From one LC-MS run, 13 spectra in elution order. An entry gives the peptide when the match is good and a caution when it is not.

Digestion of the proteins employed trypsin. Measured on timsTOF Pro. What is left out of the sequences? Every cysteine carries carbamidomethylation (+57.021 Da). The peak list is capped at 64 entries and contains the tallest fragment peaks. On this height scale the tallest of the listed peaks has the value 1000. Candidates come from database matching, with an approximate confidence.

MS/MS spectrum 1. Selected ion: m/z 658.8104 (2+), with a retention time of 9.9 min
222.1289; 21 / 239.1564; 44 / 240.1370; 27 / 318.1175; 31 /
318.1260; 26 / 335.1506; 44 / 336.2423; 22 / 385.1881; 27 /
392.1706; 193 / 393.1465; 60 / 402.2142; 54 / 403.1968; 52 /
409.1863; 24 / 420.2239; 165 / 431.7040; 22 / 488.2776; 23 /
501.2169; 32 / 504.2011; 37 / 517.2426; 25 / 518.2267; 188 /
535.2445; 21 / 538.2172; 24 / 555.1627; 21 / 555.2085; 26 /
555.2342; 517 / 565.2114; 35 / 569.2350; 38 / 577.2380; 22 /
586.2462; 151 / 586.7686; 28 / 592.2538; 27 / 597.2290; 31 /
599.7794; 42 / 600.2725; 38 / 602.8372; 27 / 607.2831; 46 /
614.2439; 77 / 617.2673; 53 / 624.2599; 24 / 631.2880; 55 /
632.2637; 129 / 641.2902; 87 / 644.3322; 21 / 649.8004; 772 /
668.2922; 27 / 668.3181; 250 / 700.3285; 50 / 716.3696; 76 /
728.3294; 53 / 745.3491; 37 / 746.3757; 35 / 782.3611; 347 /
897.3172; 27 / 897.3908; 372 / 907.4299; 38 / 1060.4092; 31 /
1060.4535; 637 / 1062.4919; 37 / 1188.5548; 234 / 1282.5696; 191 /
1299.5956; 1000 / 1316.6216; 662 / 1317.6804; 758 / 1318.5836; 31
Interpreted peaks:
m/z 335.1506: y2 +CR
m/z 392.1706: y3 +G
m/z 555.2342: y4 +Y
m/z 668.3181: y5 +I
m/z 782.3611: y6 +N
m/z 897.3908: y7 +D
m/z 1060.4535: y8 +Y
m/z 1188.5548: y9 +K
m/z 420.2239: b3 +QKY
m/z 318.1260: y2-NH3
m/z 240.1370: b2-NH3
m/z 402.2142: b3-H2O
m/z 403.1968: b3-NH3
m/z 517.2426: b4-H2O
m/z 518.2267: b4-NH3
m/z 631.2880: b5-H2O
m/z 632.2637: b5-NH3
m/z 745.3491: b6-NH3
m/z 907.4299: b7-H2O
m/z 649.8004: parent-H2O(2+)
Best hit: QKYDNIYGCR (prob. 99%)
Backbone bonds with an ion: 8 of 9

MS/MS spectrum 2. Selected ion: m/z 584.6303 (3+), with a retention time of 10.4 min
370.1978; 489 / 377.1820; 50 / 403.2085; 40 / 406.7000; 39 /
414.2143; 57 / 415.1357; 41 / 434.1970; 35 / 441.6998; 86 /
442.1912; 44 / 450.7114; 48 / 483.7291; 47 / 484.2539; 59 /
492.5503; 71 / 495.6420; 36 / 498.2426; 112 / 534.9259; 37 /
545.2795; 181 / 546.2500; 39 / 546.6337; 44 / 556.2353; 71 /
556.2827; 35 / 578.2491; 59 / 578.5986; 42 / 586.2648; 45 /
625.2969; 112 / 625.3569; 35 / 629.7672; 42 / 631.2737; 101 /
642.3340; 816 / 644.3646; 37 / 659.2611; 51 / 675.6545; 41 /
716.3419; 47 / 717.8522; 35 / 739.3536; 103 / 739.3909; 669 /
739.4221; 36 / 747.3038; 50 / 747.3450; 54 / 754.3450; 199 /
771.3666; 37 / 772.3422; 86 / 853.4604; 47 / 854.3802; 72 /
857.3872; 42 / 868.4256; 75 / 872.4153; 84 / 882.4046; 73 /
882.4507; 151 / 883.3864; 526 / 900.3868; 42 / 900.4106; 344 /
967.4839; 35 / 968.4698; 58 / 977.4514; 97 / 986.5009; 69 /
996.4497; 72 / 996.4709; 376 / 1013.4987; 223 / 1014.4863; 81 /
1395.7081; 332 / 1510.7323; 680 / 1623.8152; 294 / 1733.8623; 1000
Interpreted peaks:
m/z 545.2795: y4
m/z 642.3340: y5 +P
m/z 739.3909: y6 +P
m/z 370.1978: y6(2+)
m/z 1395.7081: y11
m/z 1510.7323: y12 +D
m/z 1623.8152: y13 +I
m/z 771.3666: b6
m/z 900.4106: b7 +E
m/z 450.7114: b7(2+)
m/z 1013.4987: b8 +I
m/z 414.2143: y3-NH3
m/z 625.2969: b5-NH3
m/z 754.3450: b6-NH3
m/z 377.1820: b6-H2O(2+)
m/z 882.4046: b7-H2O
m/z 883.3864: b7-NH3
m/z 441.6998: b7-H2O(2+)
m/z 442.1912: b7-NH3(2+)
m/z 996.4709: b8-NH3
m/z 498.2426: b8-H2O(2+)
m/z 716.3419: b12-H2O(2+)
m/z 872.4153: a7
Best hit: QIDEREEIPPNQQR (prob. 99%)
Backbone bonds with an ion: 8 of 13

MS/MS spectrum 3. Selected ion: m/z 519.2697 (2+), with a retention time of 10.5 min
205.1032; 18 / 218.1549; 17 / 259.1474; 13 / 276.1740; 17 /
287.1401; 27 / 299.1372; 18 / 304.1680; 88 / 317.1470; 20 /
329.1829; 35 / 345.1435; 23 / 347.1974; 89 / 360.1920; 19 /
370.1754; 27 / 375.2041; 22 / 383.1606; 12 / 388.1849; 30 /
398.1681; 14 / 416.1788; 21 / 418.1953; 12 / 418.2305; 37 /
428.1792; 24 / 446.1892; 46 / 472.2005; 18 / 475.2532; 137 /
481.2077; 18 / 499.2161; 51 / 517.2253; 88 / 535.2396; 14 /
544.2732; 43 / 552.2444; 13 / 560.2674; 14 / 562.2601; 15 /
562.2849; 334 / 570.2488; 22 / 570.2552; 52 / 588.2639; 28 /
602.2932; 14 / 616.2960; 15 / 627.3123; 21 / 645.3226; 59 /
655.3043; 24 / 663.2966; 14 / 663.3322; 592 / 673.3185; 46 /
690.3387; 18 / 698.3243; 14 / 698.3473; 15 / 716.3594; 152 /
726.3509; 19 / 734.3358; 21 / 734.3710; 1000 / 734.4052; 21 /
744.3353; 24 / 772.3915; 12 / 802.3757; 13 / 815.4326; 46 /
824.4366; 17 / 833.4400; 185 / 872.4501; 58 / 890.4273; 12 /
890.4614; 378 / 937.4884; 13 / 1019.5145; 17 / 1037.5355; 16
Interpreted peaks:
m/z 347.1974: y3 +EAK
m/z 418.2305: y4 +A
m/z 475.2532: y5 +G
m/z 562.2849: y6 +S
m/z 663.3322: y7 +T
m/z 734.3710: y8 +A
m/z 833.4400: y9 +V
m/z 890.4614: y10 +G
m/z 304.1680: b3 +FGV
m/z 375.2041: b4 +A
m/z 329.1829: y3-H2O
m/z 544.2732: y6-H2O
m/z 645.3226: y7-H2O
m/z 716.3594: y8-H2O
m/z 815.4326: y9-H2O
m/z 872.4501: y10-H2O
m/z 602.2932: b7-H2O
m/z 802.3757: b9-H2O
m/z 276.1740: a3
m/z 1037.5355: parent
m/z 317.1470: int ATSG
m/z 345.1435: int SGAE
Best hit: FGVATSGAEAK (prob. 99%)
Backbone bonds with an ion: 8 of 10

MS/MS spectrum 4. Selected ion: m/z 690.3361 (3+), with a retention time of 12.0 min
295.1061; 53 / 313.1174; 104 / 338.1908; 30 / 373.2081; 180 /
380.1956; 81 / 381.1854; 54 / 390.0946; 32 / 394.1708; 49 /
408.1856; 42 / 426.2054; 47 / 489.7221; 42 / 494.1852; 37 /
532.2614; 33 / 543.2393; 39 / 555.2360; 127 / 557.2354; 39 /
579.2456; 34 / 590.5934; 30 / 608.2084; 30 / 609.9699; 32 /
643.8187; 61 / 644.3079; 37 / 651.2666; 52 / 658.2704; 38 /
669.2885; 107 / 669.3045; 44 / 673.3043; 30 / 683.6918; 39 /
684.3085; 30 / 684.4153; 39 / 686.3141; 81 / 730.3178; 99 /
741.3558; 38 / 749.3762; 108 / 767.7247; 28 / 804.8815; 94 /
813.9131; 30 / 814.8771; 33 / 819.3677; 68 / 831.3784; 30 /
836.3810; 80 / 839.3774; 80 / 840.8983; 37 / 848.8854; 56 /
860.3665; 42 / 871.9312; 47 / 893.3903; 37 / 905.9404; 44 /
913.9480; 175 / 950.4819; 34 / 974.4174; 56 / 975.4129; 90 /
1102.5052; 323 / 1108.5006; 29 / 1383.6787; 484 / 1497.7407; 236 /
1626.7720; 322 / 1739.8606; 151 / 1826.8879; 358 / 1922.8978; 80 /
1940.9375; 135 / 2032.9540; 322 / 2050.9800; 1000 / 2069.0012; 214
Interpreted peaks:
m/z 373.2081: y3 +PEK
m/z 860.3665: y7
m/z 974.4174: y8 +N
m/z 1102.5052: y9 +K
m/z 643.8187: y11(2+) +AI
m/z 1383.6787: y12 +P
m/z 1497.7407: y13 +N
m/z 749.3762: y13(2+)
m/z 1626.7720: y14 +E
m/z 1739.8606: y15 +L
m/z 1826.8879: y16 +S
m/z 913.9480: y16(2+)
m/z 1940.9375: y17 +N
m/z 686.3141: b6
m/z 848.8854: b15(2+)
m/z 1922.8978: b17 +PE
m/z 543.2393: y9-NH3(2+)
m/z 804.8815: y14-H2O(2+)
m/z 313.1174: b3-NH3
m/z 426.2054: b4-NH3
m/z 555.2360: b5-NH3
m/z 669.2885: b6-NH3
m/z 836.3810: b8-H2O
m/z 2069.0012: parent
Best hit: QNSLENPAIKNENEDPEK (prob. 99%)
Backbone bonds with an ion: 12 of 17

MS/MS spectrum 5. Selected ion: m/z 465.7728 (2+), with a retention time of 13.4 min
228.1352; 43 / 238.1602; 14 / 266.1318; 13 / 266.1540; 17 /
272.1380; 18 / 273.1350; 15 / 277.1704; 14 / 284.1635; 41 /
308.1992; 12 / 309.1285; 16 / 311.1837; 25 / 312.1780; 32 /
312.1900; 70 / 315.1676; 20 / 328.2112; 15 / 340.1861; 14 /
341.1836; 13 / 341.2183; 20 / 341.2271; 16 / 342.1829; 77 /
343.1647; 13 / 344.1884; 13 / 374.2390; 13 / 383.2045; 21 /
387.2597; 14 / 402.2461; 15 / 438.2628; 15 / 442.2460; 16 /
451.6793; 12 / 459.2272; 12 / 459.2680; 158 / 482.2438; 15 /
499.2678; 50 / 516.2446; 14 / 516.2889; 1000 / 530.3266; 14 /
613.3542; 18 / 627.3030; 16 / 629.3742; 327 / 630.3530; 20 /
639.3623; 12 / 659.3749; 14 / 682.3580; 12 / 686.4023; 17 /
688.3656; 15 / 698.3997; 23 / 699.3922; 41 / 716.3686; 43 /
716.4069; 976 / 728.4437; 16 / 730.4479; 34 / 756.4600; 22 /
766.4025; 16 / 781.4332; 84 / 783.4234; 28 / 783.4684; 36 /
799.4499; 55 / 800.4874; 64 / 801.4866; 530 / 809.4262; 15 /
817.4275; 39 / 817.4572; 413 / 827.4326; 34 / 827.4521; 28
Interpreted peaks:
m/z 402.2461: y3 +INR
m/z 459.2680: y4 +G
m/z 516.2889: y5 +G
m/z 629.3742: y6 +I
m/z 716.4069: y7 +S
m/z 817.4572: y8 +T
m/z 272.1380: y2-NH3
m/z 442.2460: y4-NH3
m/z 499.2678: y5-NH3
m/z 698.3997: y7-H2O
m/z 799.4499: y8-H2O
m/z 284.1635: b3-H2O
m/z 228.1352: int IN
m/z 315.1676: int SIGG
m/z 341.2183: int IGGI
Best hit: LTSIGGINR (prob. 99%)
Backbone bonds with an ion: 6 of 8

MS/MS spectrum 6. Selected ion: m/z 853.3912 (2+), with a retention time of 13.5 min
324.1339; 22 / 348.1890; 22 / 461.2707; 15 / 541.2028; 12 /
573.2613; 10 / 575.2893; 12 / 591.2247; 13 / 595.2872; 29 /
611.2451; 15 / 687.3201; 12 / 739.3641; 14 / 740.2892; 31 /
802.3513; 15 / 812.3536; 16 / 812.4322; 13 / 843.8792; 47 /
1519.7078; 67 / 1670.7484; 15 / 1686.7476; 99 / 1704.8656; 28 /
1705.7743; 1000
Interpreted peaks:
m/z 348.1890: y3 +SNK
m/z 461.2707: y4 +I
m/z 739.3641: y6 +YD
m/z 1519.7078: y14
m/z 324.1339: b3 +GEH
m/z 611.2451: b6 +SEA
m/z 740.2892: b7 +E
m/z 1705.7743: parent
Best hit: GEHSEAEGGIYDISNK (prob. 90%)
Backbone bonds with an ion: 7 of 15

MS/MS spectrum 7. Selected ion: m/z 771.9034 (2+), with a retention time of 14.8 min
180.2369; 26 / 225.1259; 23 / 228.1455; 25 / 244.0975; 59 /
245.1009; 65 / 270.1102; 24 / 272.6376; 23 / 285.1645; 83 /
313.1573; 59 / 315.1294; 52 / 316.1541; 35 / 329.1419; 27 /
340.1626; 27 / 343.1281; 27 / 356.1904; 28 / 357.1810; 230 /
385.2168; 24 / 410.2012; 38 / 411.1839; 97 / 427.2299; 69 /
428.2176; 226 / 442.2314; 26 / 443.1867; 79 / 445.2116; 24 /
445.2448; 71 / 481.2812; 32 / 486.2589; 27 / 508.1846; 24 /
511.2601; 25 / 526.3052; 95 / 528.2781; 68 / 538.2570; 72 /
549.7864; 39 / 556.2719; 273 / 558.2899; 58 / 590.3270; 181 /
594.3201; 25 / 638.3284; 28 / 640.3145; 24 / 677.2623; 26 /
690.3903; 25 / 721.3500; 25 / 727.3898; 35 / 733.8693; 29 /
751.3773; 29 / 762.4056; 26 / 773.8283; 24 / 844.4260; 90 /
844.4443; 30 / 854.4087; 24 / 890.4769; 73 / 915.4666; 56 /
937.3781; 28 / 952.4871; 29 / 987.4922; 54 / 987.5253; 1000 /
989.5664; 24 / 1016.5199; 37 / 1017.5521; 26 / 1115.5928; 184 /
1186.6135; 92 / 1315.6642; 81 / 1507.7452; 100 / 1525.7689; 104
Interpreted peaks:
m/z 590.3270: y5
m/z 890.4769: y8 +SNV
m/z 987.5253: y9 +P
m/z 1115.5928: y10 +Q
m/z 558.2899: y10(2+)
m/z 1186.6135: y11 +A
m/z 1315.6642: y12 +E
m/z 357.1810: b3 +LNE
m/z 428.2176: b4 +A
m/z 556.2719: b5 +Q
m/z 854.4087: b8 +PSN
m/z 385.2168: y3-NH3
m/z 549.7864: y10-NH3(2+)
m/z 410.2012: b4-H2O
m/z 411.1839: b4-NH3
m/z 538.2570: b5-H2O
m/z 528.2781: a5
m/z 315.1294: int NEA
m/z 443.1867: int NEAQ
Best hit: LNEAQPSNVTSNLR (prob. 99%)
Backbone bonds with an ion: 7 of 13

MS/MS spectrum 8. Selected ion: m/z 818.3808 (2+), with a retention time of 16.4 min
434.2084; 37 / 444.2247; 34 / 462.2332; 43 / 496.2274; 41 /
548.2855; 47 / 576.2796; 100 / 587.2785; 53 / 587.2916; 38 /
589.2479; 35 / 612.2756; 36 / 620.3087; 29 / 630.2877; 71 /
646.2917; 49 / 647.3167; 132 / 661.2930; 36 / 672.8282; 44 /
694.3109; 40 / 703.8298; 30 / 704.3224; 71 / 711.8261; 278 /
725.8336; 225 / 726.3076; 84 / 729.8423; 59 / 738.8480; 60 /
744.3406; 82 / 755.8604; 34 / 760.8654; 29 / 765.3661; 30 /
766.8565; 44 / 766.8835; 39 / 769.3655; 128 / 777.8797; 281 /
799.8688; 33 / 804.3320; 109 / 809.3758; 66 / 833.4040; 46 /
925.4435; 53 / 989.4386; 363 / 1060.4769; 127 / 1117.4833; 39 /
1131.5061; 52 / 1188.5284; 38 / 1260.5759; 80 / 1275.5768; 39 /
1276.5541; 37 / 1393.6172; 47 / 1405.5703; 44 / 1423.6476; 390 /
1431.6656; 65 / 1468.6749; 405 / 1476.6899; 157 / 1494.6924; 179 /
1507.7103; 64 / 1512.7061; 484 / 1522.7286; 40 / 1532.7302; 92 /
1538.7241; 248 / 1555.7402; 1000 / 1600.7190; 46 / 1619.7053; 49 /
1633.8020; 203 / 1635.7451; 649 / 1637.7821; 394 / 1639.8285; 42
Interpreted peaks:
m/z 587.2785: y5
m/z 989.4386: y9
m/z 1060.4769: y10 +A
m/z 1131.5061: y11 +A
m/z 1188.5284: y12 +G
m/z 1275.5768: y13 +S
m/z 711.8261: y14(2+) +F
m/z 576.2796: b6
m/z 647.3167: b7 +A
m/z 925.4435: y9-CH4SO
m/z 630.2877: b7-NH3
m/z 548.2855: a6
m/z 809.3758: parent-H2O(2+)
m/z 1635.7451: parent
Best hit: NVFSGAAPM[Oxidation]GTPDAER (prob. 90%)
Backbone bonds with an ion: 7 of 15

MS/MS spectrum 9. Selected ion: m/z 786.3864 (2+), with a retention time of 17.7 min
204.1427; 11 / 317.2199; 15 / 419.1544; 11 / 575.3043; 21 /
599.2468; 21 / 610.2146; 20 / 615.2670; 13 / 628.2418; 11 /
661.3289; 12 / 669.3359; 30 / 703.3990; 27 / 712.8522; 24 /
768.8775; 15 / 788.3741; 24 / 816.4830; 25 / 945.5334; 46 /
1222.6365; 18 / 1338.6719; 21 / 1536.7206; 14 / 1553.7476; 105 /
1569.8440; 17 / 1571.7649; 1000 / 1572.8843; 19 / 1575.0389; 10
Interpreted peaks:
m/z 317.2199: y3 +LGK
m/z 575.3043: y5 +EE
m/z 703.3990: y6 +K
m/z 816.4830: y7 +L
m/z 945.5334: y8 +E
m/z 1222.6365: y10 +NY
m/z 669.3359: y11(2+) +D
m/z 712.8522: y12(2+) +S
m/z 610.2146: b5-NH3
m/z 1571.7649: parent
Best hit: FSDNYELKEELGK (prob. 90%)
Backbone bonds with an ion: 8 of 12

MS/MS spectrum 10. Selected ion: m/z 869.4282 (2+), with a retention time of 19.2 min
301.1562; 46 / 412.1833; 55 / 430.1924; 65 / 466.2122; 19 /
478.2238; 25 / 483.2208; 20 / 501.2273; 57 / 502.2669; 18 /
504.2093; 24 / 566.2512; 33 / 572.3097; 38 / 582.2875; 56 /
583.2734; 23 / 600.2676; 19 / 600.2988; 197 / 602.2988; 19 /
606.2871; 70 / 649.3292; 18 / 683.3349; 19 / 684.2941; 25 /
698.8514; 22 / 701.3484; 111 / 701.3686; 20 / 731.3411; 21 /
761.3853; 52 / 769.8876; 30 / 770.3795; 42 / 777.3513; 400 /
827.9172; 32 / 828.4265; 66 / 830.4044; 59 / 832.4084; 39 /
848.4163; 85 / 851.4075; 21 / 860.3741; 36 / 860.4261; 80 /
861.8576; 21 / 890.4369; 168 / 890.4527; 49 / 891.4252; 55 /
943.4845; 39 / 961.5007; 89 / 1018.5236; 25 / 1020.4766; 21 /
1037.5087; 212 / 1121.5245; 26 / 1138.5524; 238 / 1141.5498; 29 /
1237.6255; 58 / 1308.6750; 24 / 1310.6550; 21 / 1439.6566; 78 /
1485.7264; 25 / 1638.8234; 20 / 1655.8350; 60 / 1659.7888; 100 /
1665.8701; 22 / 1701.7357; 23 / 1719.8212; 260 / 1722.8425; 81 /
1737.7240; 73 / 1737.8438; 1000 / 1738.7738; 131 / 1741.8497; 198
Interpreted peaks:
m/z 478.2238: y4
m/z 606.2871: y5 +Q
m/z 777.3513: y7 +GN
m/z 890.4369: y8 +L
m/z 1037.5087: y9 +F
m/z 1138.5524: y10 +T
m/z 1237.6255: y11 +V
m/z 1308.6750: y12 +A
m/z 769.8876: y14(2+) +TE
m/z 301.1562: b3 +AQT
m/z 430.1924: b4 +E
m/z 501.2273: b5 +A
m/z 600.2988: b6 +V
m/z 701.3484: b7 +T
m/z 848.4163: b8 +F
m/z 961.5007: b9 +L
m/z 1018.5236: b10 +G
m/z 1020.4766: y9-NH3
m/z 1121.5245: y10-NH3
m/z 412.1833: b4-H2O
m/z 483.2208: b5-H2O
m/z 582.2875: b6-H2O
m/z 583.2734: b6-NH3
m/z 683.3349: b7-H2O
m/z 830.4044: b8-H2O
m/z 943.4845: b9-H2O
m/z 572.3097: a6
m/z 860.4261: parent-H2O(2+)
m/z 1737.8438: parent
Best hit: AQTEAVTFLGNQESSR (prob. 99%)
Backbone bonds with an ion: 11 of 15

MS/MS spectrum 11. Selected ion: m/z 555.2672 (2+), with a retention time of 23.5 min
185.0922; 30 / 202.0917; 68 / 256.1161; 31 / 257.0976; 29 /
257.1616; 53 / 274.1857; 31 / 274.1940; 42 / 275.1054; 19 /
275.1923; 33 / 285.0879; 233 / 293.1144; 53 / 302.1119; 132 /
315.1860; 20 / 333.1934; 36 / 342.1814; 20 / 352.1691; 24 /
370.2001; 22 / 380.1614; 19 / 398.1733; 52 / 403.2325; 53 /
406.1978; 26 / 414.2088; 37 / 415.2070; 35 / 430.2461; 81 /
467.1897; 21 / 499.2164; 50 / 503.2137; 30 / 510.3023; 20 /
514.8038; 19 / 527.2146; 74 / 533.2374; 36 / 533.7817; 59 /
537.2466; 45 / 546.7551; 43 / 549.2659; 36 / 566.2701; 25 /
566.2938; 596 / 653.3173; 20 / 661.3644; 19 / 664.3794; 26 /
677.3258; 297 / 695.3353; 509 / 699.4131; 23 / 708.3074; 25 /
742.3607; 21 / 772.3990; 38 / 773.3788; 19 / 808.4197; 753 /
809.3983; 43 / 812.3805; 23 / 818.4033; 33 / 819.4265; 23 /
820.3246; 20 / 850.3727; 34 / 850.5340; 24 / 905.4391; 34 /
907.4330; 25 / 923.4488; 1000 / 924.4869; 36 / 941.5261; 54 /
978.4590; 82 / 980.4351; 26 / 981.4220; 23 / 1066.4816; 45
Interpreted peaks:
m/z 274.1857: y2 +VR
m/z 403.2325: y3 +E
m/z 566.2938: y4 +Y
m/z 695.3353: y5 +E
m/z 808.4197: y6 +L
m/z 923.4488: y7 +D
m/z 302.1119: b2 +WD
m/z 257.1616: y2-NH3
m/z 549.2659: y4-NH3
m/z 677.3258: y5-H2O
m/z 905.4391: y7-H2O
m/z 546.7551: parent-NH3(2+)
m/z 293.1144: int EY
m/z 406.1978: int LEY
Best hit: WDLEYEVR (prob. 99%)
Backbone bonds with an ion: 6 of 7

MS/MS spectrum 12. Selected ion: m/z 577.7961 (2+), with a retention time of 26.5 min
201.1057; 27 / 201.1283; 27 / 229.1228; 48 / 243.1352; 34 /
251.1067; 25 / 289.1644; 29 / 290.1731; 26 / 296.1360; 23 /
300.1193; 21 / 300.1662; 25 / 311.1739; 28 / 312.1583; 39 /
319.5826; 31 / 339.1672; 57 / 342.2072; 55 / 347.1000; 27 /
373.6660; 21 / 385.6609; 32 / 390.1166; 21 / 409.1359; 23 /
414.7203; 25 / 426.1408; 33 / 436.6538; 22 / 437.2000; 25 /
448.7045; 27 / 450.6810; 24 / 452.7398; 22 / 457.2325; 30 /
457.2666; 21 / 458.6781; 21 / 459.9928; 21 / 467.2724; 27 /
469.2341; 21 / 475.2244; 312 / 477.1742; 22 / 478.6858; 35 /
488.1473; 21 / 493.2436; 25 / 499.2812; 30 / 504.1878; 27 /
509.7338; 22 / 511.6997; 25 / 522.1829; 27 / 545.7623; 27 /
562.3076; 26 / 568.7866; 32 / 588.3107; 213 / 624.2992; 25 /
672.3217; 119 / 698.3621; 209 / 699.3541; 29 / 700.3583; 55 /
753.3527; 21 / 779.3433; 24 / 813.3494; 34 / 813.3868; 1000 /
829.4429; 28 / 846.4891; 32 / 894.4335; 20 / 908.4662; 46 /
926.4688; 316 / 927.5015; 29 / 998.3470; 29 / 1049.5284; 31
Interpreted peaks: no assignments
Best hit: unassigned

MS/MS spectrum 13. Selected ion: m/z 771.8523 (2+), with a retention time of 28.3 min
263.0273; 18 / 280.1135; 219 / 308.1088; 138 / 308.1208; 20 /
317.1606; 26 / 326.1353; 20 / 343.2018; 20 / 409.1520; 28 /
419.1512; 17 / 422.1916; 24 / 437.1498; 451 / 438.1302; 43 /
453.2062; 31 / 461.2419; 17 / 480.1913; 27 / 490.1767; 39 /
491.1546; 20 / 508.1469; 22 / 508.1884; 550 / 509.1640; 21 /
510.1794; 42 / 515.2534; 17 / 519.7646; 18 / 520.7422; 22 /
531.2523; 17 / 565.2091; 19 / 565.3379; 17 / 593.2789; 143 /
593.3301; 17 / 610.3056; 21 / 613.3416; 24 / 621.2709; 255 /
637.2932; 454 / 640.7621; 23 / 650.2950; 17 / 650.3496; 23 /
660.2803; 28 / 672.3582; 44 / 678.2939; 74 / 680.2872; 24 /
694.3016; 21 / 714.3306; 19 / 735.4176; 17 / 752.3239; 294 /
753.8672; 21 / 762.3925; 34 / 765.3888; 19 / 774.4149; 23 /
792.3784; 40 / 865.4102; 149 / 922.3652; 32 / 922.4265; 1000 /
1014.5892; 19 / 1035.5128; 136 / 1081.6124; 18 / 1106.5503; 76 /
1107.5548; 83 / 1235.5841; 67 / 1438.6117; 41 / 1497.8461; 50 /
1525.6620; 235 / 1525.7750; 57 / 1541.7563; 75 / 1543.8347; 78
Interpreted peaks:
m/z 637.2932: y5
m/z 752.3239: y6 +D
m/z 865.4102: y7 +L
m/z 922.4265: y8 +G
m/z 1035.5128: y9 +I
m/z 1106.5503: y10 +A
m/z 1235.5841: y11 +E
m/z 308.1088: b2 +CF
m/z 437.1498: b3 +E
m/z 508.1884: b4 +A
m/z 621.2709: b5 +I
m/z 678.2939: b6 +G
m/z 453.2062: y8-NH3(2+)
m/z 490.1767: b4-H2O
m/z 660.2803: b6-H2O
m/z 280.1135: a2
m/z 409.1520: a3
m/z 480.1913: a4
m/z 593.2789: a5
m/z 650.2950: a6
m/z 461.2419: int FEAI
m/z 1107.5548: y10+i
Best hit: CFEAIGLDPDSYR (prob. 99%)
Backbone bonds with an ion: 7 of 12